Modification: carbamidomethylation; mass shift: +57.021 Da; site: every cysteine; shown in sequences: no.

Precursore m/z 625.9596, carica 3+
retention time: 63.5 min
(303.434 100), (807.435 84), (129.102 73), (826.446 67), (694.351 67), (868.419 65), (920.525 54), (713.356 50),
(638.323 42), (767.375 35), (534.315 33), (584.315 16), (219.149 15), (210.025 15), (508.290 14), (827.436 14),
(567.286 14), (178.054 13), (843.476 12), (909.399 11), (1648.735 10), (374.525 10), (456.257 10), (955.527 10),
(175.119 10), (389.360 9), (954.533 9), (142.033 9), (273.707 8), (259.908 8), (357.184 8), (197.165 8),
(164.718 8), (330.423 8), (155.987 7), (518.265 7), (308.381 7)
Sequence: FVDMEGVMVTEAQYTR
ID confidence: 90%
Could also be: n/a
Molecular formula: C81H126N20O27S2; Precursor error: +1.4 ppm; Bonds covered: 6 of 15; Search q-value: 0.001; Protein: Nuclear nucleic acid-binding protein C1D (Dvir\GJ18423, B4MCF6); Taxon: Drosophila virilis; Precursor neutral mass: 1874.857 Da; Order not shown by the fragments: F1-M8, Q13-T15
Fragment assignments: 175.119 is y1, 219.149 is a2, 567.286 is y4, 638.323 is y5, 767.375 is y6, 868.419 is y7, 909.399 is b8

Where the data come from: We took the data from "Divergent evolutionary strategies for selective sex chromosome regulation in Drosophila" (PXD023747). Organism(s): Drosophila virilis. Enzyme used for proteolysis: trypsin. Acquisition details: instrument Q Exactive HF, fragmentation HCD.